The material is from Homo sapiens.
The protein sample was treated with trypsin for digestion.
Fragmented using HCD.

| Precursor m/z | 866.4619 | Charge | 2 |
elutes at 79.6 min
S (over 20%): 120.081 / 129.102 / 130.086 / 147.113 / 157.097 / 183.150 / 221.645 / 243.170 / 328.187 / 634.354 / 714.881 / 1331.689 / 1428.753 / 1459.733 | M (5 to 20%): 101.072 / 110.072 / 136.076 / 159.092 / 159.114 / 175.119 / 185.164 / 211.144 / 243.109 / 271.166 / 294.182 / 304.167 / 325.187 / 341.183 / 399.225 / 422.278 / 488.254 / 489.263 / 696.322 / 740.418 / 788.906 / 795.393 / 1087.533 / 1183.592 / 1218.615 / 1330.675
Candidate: (+43.01)-LFPLNQQDVPDKFK (strong, 90%)
Modified residues: carbamylation on the N-terminus
Chemical formula: C80H122N20O23
Error: +5.8 ppm
Bond coverage: 8 of 13
Protein: Translation initiation factor eIF2B subunit alpha (EIF2B1, Q14232)
Position in protein: 238-251
Taxon: Homo sapiens
What each peak is:
ion	m/z
y1-NH3+	130.086
immonium F	120.081
a1+	129.102
y12++	714.881
y5+	634.354
b1+	157.097
y12+	1428.753
int PL-CO	183.150
y11+	1331.689
y1+	147.113
y10+	1218.615
int PL	211.144
y2+	294.182
int PLN	325.187
int PDK	341.183
immonium Q	101.072
y3+	422.278
int PDKF	488.254
b2+	304.167
y9-NH3+	1087.533
int NQ	243.109